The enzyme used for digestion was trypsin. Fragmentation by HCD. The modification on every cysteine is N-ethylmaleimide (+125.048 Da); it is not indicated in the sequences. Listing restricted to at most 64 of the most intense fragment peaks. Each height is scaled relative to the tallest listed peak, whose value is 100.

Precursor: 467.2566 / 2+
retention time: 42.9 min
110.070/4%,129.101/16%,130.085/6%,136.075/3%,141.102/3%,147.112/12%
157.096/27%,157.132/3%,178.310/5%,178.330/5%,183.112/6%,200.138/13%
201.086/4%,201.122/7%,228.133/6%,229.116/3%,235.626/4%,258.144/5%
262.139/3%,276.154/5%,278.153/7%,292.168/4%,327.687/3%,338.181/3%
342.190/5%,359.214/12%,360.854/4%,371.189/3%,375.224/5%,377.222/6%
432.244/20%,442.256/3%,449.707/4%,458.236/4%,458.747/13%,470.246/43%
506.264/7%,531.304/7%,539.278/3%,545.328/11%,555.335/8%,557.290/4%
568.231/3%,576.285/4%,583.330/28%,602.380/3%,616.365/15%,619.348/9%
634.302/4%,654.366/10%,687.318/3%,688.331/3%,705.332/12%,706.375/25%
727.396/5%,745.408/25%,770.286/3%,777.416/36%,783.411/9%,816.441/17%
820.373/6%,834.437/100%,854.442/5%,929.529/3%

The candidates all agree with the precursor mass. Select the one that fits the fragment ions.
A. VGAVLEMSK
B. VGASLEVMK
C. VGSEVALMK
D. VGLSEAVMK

B = VGASLEVMK. Matched b and y fragment ions: 6 for A, 11 for B, 5 for C and 7 for D.

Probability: 99%
Fragment assignments:
a2	129.101
y1-NH3	130.085
y1	147.112
b2	157.096
internal-SL-H2O	183.112
a3	200.138
internal-SL	201.122
b3	228.133
internal-EV	229.116
y2	278.153
y3	377.222
precursor-NH3^2	458.747
y4	506.264
b6-H2O	539.278
b6	557.290
y5	619.348
y6	706.375
y7	777.416
y8	834.437